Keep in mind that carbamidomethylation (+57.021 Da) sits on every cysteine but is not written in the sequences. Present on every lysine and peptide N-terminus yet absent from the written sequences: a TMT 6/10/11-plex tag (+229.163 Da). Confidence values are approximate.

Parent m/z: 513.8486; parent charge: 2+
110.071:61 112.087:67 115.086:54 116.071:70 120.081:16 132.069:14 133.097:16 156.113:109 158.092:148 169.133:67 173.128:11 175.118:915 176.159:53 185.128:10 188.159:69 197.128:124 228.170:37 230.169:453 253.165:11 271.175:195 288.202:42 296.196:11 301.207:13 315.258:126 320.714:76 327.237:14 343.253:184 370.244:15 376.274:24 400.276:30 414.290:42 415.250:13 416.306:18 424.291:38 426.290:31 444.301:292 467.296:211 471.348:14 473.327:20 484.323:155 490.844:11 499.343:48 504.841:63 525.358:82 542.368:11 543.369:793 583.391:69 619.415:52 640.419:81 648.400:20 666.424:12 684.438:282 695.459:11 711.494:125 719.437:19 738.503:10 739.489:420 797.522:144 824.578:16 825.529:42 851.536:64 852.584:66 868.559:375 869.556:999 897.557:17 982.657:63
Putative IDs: {"LTVPVLR": "99%"}
Mods: only the fixed ones
Calculated monoisotopic mass: 1025.6800 Da
Error: +2.6 ppm
Protein: DNA helicase (NEMVEDRAFT_v1g238226, A7RH48)
Organism: Nematostella vectensis
Order not shown by the fragments: none
Matched peaks: 112.087 = immonium R-17, 158.092 = y1-17, 169.133 = internal VP-28, 175.118 = y1, 197.128 = internal VP, 230.169 = tag ion, 271.175 = y2-17, 288.202 = y2, 296.196 = internal VPV, 315.258 = a1, 343.253 = b1, 370.244 = y3-17, 416.306 = a2, 426.290 = b2-18, 444.301 = b2, 467.296 = y4-17, 484.323 = y4, 504.841 = precursor-18^2, 525.358 = b3-18, 543.369 = b3, 583.391 = y5, 640.419 = b4, 666.424 = y6-18, 684.438 = y6, 711.494 = a5, 739.489 = b5

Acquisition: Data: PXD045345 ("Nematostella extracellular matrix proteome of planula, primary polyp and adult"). The sample originates from Nematostella vectensis. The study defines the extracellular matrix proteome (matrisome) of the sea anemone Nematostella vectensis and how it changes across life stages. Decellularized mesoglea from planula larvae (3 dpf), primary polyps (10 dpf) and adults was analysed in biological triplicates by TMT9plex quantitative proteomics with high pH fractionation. Proteins were subjected to digestion with trypsin. The experiment used Q Exactive as its mass spectrometer.